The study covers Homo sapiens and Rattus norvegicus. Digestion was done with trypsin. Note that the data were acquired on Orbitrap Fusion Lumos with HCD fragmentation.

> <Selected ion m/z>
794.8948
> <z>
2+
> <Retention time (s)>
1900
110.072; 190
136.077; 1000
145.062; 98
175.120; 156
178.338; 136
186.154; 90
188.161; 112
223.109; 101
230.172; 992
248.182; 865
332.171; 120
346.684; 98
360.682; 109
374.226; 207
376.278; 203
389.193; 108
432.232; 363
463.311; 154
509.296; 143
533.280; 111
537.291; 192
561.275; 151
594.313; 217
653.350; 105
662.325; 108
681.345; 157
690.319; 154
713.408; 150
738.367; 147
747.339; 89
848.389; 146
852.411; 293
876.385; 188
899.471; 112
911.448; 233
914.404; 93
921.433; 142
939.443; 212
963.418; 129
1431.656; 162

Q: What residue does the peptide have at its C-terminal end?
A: Lysine [K].

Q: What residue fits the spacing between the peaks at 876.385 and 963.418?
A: Spacing 87.033 -> serine (S), residue mass 87.032.

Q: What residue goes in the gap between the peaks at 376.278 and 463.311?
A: Gap: 87.033 | Match: serine (S) | Residue mass: 87.032

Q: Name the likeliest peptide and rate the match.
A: [TMT6plex]-SDEEGESYSK[TMT6plex]
Confidence: 90%

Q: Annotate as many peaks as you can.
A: imm(Y) = 136.077; intact tag = 230.172; y1 = 376.278; b2 = 432.232; y2 = 463.311; a3 = 533.280; b3 = 561.275; a4 = 662.325; b4 = 690.319; y4 = 713.408; b5 = 747.339; a6 = 848.389; b6 = 876.385; y6 = 899.471; b7 = 963.418

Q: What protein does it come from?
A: Proenkephalin-A (PENK, P01210, Homo sapiens), residues 243 to 252 (not unique: other genes encoding it, 1).

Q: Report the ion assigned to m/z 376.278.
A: For m/z 376.278, the assignment is y1: the last residue (K), charge 1+.

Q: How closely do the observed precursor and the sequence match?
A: Error +5.1 ppm vs. calculated m/z 794.8908.

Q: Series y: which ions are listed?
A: y1, y2, y4 and y6.